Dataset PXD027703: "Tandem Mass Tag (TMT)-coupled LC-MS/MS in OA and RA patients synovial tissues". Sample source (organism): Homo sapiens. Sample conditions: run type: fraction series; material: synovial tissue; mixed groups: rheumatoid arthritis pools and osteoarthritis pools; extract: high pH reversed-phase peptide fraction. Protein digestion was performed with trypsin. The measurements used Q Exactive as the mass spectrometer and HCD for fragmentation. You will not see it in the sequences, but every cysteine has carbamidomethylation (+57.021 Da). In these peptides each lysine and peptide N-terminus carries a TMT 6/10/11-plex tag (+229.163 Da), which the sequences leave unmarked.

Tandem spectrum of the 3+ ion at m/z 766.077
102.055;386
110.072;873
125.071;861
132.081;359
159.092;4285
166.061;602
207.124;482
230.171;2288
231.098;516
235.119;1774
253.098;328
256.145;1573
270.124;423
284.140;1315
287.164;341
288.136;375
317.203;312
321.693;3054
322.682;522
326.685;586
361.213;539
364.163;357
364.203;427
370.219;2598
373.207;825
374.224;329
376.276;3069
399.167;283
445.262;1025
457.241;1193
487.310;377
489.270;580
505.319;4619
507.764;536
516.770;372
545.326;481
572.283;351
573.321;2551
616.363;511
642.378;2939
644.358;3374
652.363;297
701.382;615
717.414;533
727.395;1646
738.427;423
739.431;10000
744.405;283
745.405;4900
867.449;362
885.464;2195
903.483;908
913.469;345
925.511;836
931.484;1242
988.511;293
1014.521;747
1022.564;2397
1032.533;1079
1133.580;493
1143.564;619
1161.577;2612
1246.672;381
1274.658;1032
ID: SGAQATWTELPWPHEK, probability 0.99
Elemental formula: C100[13C]8H160N24[15N]2O29; Calculated mass: 2295.2054 Da; Share of listed intensity explained: 84%; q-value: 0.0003; Protein match: Hemopexin (HPX, P02790); Location: 387-402; Organism: Homo sapiens; Observed mass: 2295.209 Da; Residues the ladder does not order: none
Annotation: 102.06 (immonium E), 110.07 (immonium H), 159.09 (immonium W), 207.12 (int(PH-CO)), 230.17 (cleaved tag), 231.10 (int(TE)), 235.12 (int(PH)), 256.15 (int(PW-CO)), 270.12 (int(TW-H2O)), 284.14 (int(PW)), 288.14 (int(TW)), 317.20 (b1), 321.69 (y3^2), 361.21 (y4-H2O^2), 364.16 (int(PHE)), 370.22 (y4^2), 374.22 (b2), 376.28 (y1), 445.26 (b3), 487.31 (y2-H2O), 505.32 (y2), 545.33 (a4), 573.32 (b4), 616.36 (a5), 642.38 (y3), 644.36 (b5), 717.41 (a6), 727.40 (b6-H2O), 739.43 (y4), 745.41 (b6), 913.47 (b7-H2O), 925.51 (y5), 931.48 (b7), 1014.52 (b8-H2O), 1022.56 (y6), 1032.53 (b8), 1133.58 (a9), 1143.56 (b9-H2O), 1161.58 (b9), 1246.67 (y8-H2O), 1274.66 (b10)